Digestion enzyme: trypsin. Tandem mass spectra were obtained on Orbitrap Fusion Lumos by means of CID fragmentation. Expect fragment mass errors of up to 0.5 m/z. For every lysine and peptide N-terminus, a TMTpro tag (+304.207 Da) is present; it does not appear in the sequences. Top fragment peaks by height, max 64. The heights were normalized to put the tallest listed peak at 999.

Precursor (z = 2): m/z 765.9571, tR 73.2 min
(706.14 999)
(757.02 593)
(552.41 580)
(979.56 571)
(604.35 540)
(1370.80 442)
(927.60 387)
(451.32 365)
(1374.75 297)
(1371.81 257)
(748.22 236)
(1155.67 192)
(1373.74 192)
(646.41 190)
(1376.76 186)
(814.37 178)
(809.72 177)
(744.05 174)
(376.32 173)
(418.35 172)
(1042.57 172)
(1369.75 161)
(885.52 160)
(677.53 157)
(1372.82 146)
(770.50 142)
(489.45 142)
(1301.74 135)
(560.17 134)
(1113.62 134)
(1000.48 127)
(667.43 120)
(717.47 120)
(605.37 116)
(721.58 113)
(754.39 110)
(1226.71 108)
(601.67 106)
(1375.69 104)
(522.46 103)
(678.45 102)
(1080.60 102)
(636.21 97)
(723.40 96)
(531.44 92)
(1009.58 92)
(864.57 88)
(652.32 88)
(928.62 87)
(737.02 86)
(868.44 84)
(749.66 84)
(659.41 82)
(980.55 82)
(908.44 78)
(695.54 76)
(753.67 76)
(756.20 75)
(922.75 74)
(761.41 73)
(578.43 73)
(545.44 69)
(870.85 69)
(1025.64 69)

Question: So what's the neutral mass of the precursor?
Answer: Evaluating 2 × (m/z − 1.00728) gives 1529.900 Da.

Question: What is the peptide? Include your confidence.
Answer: AIDLFDTK
How sure: near certain

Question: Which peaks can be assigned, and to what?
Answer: 376.32: b1, 451.32: y1, 489.45: b2, 552.41: y2, 578.43: y7++, 604.35: b3, 605.37: b3 isotope, 667.43: y3, 717.47: b4, 757.02: prec-H2O++, 814.37: y4, 864.57: b5, 927.60: y5, 928.62: y5 isotope, 979.56: b6, 980.55: b6 isotope, 1025.64: y6-NH3, 1042.57: y6, 1080.60: b7, 1155.67: y7